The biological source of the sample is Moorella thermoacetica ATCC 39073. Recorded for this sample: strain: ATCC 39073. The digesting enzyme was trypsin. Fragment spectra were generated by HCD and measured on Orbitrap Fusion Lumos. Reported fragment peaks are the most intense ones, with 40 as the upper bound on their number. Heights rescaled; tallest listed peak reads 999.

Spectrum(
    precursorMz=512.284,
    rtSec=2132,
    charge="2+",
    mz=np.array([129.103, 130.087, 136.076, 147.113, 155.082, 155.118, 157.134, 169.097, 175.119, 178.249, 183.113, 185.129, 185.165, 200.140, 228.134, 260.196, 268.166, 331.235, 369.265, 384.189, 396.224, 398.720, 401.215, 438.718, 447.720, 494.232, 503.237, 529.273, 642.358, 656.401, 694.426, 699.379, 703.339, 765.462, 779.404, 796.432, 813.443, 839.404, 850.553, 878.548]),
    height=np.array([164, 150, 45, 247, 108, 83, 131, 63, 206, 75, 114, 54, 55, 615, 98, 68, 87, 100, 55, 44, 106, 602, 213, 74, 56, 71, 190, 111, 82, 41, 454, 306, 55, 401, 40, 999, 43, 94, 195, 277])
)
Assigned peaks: int. PG = 155.08, y1 = 175.12, a2 = 200.14, b2 = 228.13, int. LPG = 268.17, y3-NH3 = 384.19, int. PGLQ = 396.22, y7^2 = 398.72, y3 = 401.22, y4 = 529.27, y5 = 642.36, y6 = 699.38, y7-NH3 = 779.40, y7 = 796.43
Proposed peptide: NLPGLQPER
ID confidence: high
Molecular formula: C44H74N14O14
Theoretical neutral mass: 1022.5509 Da
Share of listed intensity explained: 52%
Cleavages seen: 6 of 8
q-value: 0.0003
Neutral mass: 1022.553 Da